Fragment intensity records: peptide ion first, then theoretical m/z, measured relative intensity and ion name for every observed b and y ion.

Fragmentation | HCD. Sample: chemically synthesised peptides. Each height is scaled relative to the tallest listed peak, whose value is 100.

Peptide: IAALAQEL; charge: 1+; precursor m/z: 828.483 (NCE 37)
1. 132.102|11 = y1
2. 185.128|74 = b2
3. 256.166|100 = b3
4. 261.145|2 = y2
5. 369.250|7 = b4
6. 389.203|2 = y3
7. 440.287|3 = b5
8. 460.240|1 = y4
9. 697.388|1 = b7

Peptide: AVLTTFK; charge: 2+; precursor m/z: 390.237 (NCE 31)
1. 147.113|44 = y1
2. 171.113|32 = b2
3. 294.181|23 = y2
4. 395.229|17 = y3
5. 496.277|27 = y4
6. 609.361|100 = y5
7. 708.429|7 = y6

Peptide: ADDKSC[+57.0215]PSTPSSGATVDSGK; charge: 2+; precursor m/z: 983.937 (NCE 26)
1. 291.166|40 = y3
2. 406.193|20 = y4
3. 430.193|8 = b4
4. 517.225|9 = b5
5. 606.309|6 = y6
6. 677.256|45 = b6
7. 833.391|19 = y17^2+
8. 890.905|100 = y18^2+
9. 962.388|45 = b9
10. 1005.485|75 = y11
11. 1106.532|9 = y12
12. 1290.617|65 = y14
13. 1361.564|6 = b14
14. 1450.648|19 = y15
15. 1537.680|16 = y16

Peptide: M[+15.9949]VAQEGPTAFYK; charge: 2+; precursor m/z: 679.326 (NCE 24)
1. 147.113|10 = y1
2. 247.111|79 = b2
3. 310.176|23 = y2
4. 318.148|63 = b3
5. 446.207|16 = b4
6. 457.245|19 = y3
7. 520.756|4 = y9^2+
8. 528.282|10 = y4
9. 556.275|4 = y10^2+
10. 575.249|26 = b5
11. 632.271|5 = b6
12. 726.382|20 = y6
13. 783.404|75 = y7
14. 901.408|7 = b9
15. 912.446|46 = y8
16. 1040.505|51 = y9
17. 1048.477|5 = b10
18. 1111.542|100 = y10
19. 1210.610|6 = y11

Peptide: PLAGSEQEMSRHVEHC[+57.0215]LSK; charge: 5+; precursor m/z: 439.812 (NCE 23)
1. 147.113|10 = y1
2. 211.144|15 = b2
3. 234.145|10 = y2
4. 254.133|5 = y4^2+
5. 282.181|15 = b3
6. 322.663|4 = y5^2+
7. 339.203|30 = b4
8. 347.229|3 = y3
9. 418.212|12 = y10^3+
10. 426.235|35 = b5
11. 436.718|6 = y7^2+
12. 461.892|52 = y11^3+
13. 504.906|100 = y12^3+
14. 505.248|87 = y8^2+
15. 507.260|10 = y4
16. 547.593|58 = y13^3+
17. 555.277|23 = b6
18. 563.599|2 = b15^3+
19. 590.607|7 = y14^3+
20. 619.617|6 = y15^3+
21. 626.814|5 = y10^2+
22. 638.625|17 = y16^3+
23. 644.318|6 = y5
24. 662.304|6 = y17^3+
25. 662.309|6 = b12^2+
26. 683.336|6 = b7
27. 692.335|9 = y11^2+
28. 756.856|3 = y12^2+
29. 773.361|6 = y6
30. 812.378|4 = b8
31. 872.429|1 = y7

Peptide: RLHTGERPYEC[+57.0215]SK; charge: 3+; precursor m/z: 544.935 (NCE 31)
1. 147.113|67 = y1
2. 234.145|29 = y2
3. 394.175|45 = y3
4. 425.736|54 = b7^2+
5. 470.221|20 = y7^2+
6. 620.315|100 = b10^2+
7. 682.307|17 = y11^2+
8. 700.330|74 = b11^2+
9. 743.846|69 = b12^2+
10. 783.334|27 = y6

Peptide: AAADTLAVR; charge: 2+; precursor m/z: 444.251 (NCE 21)
1. 143.081|85 = b2
2. 175.119|7 = y1
3. 214.119|22 = b3
4. 229.658|1 = y4^2+
5. 274.187|7 = y2
6. 280.182|3 = y5^2+
7. 329.146|13 = b4
8. 337.695|1 = y6^2+
9. 345.224|27 = y3
10. 373.214|7 = y7^2+
11. 408.732|10 = y8^2+
12. 430.193|7 = b5
13. 458.309|23 = y4
14. 543.277|4 = b6
15. 559.356|35 = y5
16. 614.314|2 = b7
17. 674.383|49 = y6
18. 713.383|1 = b8
19. 745.420|100 = y7
20. 816.457|6 = y8

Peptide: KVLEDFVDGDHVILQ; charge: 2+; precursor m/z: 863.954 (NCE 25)
1. 147.076|16 = y1
2. 228.171|5 = b2
3. 260.160|23 = y2
4. 341.255|4 = b3
5. 373.245|7 = y3
6. 470.297|4 = b4
7. 472.313|2 = y4
8. 585.324|8 = b5
9. 609.372|4 = y5
10. 628.301|39 = b11^2+
11. 677.836|65 = b12^2+
12. 724.399|1 = y6
13. 732.393|3 = b6
14. 734.378|100 = b13^2+
15. 750.372|2 = y13^2+
16. 781.420|8 = y7
17. 790.920|88 = b14^2+
18. 799.907|2 = y14^2+
19. 831.461|6 = b7
20. 896.447|7 = y8
21. 946.488|9 = b8
22. 995.516|3 = y9
23. 1003.509|1 = b9
24. 1118.536|4 = b10
25. 1142.584|4 = y10
26. 1255.595|3 = b11
27. 1257.611|3 = y11
28. 1354.664|6 = b12
29. 1386.654|2 = y12
30. 1467.748|4 = b13
31. 1499.738|2 = y13

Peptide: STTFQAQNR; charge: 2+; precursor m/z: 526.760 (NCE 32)
1. 175.119|9 = y1
2. 189.087|16 = b2
3. 289.162|11 = y2
4. 290.135|3 = b3
5. 308.662|3 = y5^2+
6. 382.196|7 = y6^2+
7. 417.220|20 = y3
8. 432.720|2 = y7^2+
9. 437.203|1 = b4
10. 483.244|1 = y8^2+
11. 488.258|83 = y4
12. 565.262|1 = b5
13. 616.316|100 = y5
14. 636.299|1 = b6
15. 763.385|67 = y6
16. 864.432|55 = y7
17. 965.480|1 = y8

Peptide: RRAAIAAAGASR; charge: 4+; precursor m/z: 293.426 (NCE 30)
1. 157.108|4 = b2^2+
2. 167.098|3 = y3^2+
3. 175.119|24 = y1
4. 192.627|2 = b3^2+
5. 195.608|1 = y4^2+
6. 228.146|18 = b4^2+
7. 231.127|1 = y5^2+
8. 262.151|48 = y2
9. 284.688|29 = b5^2+
10. 320.206|100 = b6^2+
11. 333.188|21 = y3
12. 355.725|60 = b7^2+
13. 384.247|1 = b3
14. 390.210|80 = y4
15. 419.754|5 = b9^2+
16. 455.284|3 = b4
17. 461.247|14 = y5
18. 532.284|1 = y6
19. 568.368|11 = b5
20. 639.405|16 = b6
21. 710.442|2 = b7

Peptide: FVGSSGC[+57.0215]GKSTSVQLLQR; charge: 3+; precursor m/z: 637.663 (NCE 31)
1. 175.119|7 = y1
2. 247.144|17 = b2
3. 303.178|4 = y2
4. 304.166|5 = b3
5. 416.262|7 = y3
6. 529.346|8 = y4
7. 608.854|2 = y11^2+
8. 657.404|8 = y5
9. 688.869|4 = y12^2+
10. 717.380|7 = y13^2+
11. 756.473|3 = y6
12. 760.896|11 = y14^2+
13. 804.412|8 = y15^2+
14. 804.906|6 = b16^2+
15. 832.923|100 = y16^2+
16. 843.505|4 = y7
17. 882.457|9 = y17^2+
18. 944.552|4 = y8
19. 1031.584|14 = y9

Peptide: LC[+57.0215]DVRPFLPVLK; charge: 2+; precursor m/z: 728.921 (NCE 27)
1. 147.113|57 = y1
2. 260.197|82 = y2
3. 274.122|13 = b2
4. 389.149|8 = b3
5. 456.318|59 = y4
6. 501.266|30 = b8^2+
7. 534.850|91 = y9^2+
8. 549.792|53 = b9^2+
9. 569.402|5 = y5
10. 592.364|7 = y10^2+
11. 599.326|41 = b10^2+
12. 644.318|15 = b5
13. 655.868|10 = b11^2+
14. 672.379|9 = y11^2+
15. 813.523|15 = y7
16. 888.440|14 = b7
17. 1001.524|100 = b8
18. 1183.720|11 = y10
19. 1197.645|91 = b10
20. 1310.729|50 = b11